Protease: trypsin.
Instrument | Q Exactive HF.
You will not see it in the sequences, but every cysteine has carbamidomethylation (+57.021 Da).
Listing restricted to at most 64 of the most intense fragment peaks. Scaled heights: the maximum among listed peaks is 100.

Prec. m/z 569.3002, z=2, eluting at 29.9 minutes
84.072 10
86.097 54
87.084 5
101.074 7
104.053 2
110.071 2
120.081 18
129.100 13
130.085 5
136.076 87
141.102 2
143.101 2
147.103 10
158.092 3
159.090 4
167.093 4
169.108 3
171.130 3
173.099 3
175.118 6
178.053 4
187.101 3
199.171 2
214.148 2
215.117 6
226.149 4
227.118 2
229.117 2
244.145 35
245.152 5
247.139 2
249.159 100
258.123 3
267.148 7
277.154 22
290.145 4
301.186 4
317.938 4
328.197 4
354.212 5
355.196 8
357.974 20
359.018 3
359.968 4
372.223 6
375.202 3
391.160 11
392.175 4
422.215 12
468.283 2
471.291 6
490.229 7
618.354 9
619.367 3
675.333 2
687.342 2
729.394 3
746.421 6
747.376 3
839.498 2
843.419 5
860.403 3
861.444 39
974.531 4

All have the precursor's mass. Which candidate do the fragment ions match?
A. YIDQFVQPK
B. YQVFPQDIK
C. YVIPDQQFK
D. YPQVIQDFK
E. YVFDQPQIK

A, peptide YIDQFVQPK.

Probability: 0.99
Assigned peaks:
immonium L/I	86.097
immonium F	120.081
y1-NH3	130.085
immonium Y	136.076
internal ID	229.117
a2	249.159
b2	277.154
y3-H2O	354.212
y3-NH3	355.196
y3	372.223
internal QFV	375.202
internal DQF	391.160
b3	392.175
y4	471.291
internal DQFV	490.229
y5	618.354
y6-NH3	729.394
y6	746.421
y7	861.444
y8	974.531